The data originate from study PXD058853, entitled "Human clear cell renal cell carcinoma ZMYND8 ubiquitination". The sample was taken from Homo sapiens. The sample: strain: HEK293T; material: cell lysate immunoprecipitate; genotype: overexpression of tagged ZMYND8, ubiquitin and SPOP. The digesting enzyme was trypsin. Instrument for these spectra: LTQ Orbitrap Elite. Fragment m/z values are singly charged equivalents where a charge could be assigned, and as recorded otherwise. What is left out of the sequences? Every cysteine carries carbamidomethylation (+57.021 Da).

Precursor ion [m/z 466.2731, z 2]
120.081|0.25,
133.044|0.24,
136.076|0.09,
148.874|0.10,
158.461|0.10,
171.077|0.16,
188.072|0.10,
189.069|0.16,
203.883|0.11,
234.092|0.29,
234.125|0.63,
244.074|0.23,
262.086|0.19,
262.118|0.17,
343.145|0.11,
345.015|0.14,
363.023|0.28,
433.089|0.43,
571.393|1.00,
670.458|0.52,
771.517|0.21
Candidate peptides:
1. CTVGILLR (confidence 85%)
2. other (confidence 15%)
Modified residues: only the fixed ones | Chemical formula: C40H74N12O11S | Calculated monoisotopic mass: 930.5321 Da | Precursor error: -0.5 ppm | Cleavages seen: 3 of 7 | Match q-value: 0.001 | From protein: ATP-dependent RNA helicase DHX30 (DHX30, Q7L2E3) | Residues: 535-542 | Stretches of unproven order: G4-R8
Peak labels:
571.393  y5
670.458  y6 +V
771.517  y7 +T
262.086  b2 +CT
244.074  b2-H2O
343.145  b3-H2O
133.044  a1
234.092  a2